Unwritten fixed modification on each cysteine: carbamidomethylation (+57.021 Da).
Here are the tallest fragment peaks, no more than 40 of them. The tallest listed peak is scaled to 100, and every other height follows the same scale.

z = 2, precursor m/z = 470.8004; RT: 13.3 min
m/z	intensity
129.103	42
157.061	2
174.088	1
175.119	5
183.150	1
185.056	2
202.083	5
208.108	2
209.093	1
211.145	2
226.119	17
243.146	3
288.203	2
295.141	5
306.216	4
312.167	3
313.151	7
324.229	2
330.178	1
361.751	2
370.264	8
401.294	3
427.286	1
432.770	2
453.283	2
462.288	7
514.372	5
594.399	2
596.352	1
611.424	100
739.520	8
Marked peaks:
- y1 +R, 175.119
- y2 +L, 288.203
- y4 +II, 514.372
- y5 +P, 611.424
- y5 2+, 306.216
- y6 +K, 739.520
- y6 2+, 370.264
- y7 2+ +N, 427.286
- b2 +SN, 202.083
- b3 +K, 330.178
- y5-NH3, 594.399
- y6-NH3 2+, 361.751
- b2-NH3, 185.056
- b3-H2O, 312.167
- b3-NH3, 313.151
- a2, 174.088
- prec-NH3 2+, 462.288
- internal PI-CO, 183.150
- internal PI, 211.145
- internal NK, 243.146
- internal PII, 324.229
- internal NKPI, 453.283
Candidates, best first:
1) SNKPIILR (0.99)
Mods: none; Formula: C42H77N13O11; Calculated mass: 939.5866 Da; Precursor error: -0.3 ppm; Matched intensity: 70%; Protein match: Desmoplakin (Dsp, E9Q557); Organism: Mus musculus; Order not shown by the fragments: none

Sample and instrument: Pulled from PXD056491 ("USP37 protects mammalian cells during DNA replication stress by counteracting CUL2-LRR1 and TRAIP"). Organism of origin: Mus musculus. The study identifies proteins that bind the mammalian CMG (Cdc45-Mcm-GINS) DNA helicase, including the deubiquitylase USP37. Control mouse embryonic stem cells were compared with cells expressing TAP-tagged SLD5, and cells were either untreated or treated with the p97 ATPase inhibitor CB-5083. Recorded for this sample: strain: mouse embryonic stem cells; material: cells; extract: IgG pull-down (TAP tag). Proteins were digested with trypsin. For these measurements the instrument was Q Exactive.